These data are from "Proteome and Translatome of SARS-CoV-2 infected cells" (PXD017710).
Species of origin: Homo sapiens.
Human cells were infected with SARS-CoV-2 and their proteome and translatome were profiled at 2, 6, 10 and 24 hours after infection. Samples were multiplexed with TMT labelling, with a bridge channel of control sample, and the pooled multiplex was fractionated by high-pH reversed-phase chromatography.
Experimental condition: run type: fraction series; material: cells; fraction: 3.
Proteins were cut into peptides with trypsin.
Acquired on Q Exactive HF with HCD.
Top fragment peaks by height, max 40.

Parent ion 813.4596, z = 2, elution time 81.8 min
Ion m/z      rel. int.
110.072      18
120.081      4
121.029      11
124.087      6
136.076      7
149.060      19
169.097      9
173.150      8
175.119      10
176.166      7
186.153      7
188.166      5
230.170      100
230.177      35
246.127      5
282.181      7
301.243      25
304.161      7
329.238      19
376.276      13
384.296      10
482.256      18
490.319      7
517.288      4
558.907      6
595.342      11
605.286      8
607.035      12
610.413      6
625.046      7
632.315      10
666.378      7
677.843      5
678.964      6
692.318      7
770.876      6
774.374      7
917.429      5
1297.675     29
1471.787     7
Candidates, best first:
1) [TMT6plex]-VPALLENQVEER [90%]
Chemical formula: C68[13C]4H121N18[15N]O23
Theoretical neutral mass: 1624.8987 Da
Mass error: +3.6 ppm
Intensity explained: 42%
Protein: Serine/threonine-protein kinase RIO1 (RIOK1, Q9BRS2)
Residues: 482-493
Protein's organism: Homo sapiens
Observed mass: 1624.905 Da
Order not shown by the fragments: P2-L4, L5-E6, N7-E10
Explained peaks: 230.170 intact tag | 1297.675 y11+ | 301.243 a1+ | 329.238 b1+ | 175.119 y1+ | 304.161 y2+ | 282.181 int. PAL | 774.374 y6+ | 610.413 b4+